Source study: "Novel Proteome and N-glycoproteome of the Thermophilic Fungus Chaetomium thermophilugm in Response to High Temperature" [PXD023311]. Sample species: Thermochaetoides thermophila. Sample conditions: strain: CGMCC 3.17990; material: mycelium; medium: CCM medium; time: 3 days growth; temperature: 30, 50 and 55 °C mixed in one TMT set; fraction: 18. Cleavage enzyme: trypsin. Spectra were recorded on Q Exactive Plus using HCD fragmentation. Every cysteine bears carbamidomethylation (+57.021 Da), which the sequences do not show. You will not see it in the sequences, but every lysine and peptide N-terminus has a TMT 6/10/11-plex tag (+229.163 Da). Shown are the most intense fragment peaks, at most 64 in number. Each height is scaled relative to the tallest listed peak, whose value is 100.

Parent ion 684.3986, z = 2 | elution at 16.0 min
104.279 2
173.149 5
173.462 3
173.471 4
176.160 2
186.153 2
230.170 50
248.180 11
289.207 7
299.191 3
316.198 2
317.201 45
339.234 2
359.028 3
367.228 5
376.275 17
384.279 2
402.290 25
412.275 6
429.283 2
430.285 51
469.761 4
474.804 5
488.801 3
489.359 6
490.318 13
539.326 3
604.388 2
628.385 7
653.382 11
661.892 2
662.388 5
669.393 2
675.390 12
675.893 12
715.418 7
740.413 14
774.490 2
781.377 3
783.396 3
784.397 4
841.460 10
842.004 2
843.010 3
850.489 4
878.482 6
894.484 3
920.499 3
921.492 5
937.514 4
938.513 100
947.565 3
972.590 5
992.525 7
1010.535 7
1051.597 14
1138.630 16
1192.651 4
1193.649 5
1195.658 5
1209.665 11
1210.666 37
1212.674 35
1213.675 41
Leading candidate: SLPTSYNK (0.99)
Elemental formula: C56[13C]8H104N12[15N]2O18
Theoretical neutral mass: 1366.7862 Da
Mass error: -2.6 ppm
Share of listed intensity explained: 61%
Cleavages seen: 7 of 7
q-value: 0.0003
Species: Chaetomium thermophilum
Neutral mass: 1366.783 Da
Order not fixed by the main ion series: none
Assignments:
mz,ion
938.513,y6
430.285,b2
230.170,intact tag
317.201,b1
402.290,a2
376.275,y1
740.413,y4
1051.597,y7
490.318,y2
675.893,prec-NH3++
675.390,prec-H2O++
653.382,y3
841.460,y5
289.207,a1
992.525,b7
715.418,b5
628.385,b4
878.482,b6
412.275,b2-H2O
921.492,y6-NH3
850.489,a6
469.761,y6++
920.499,y6-H2O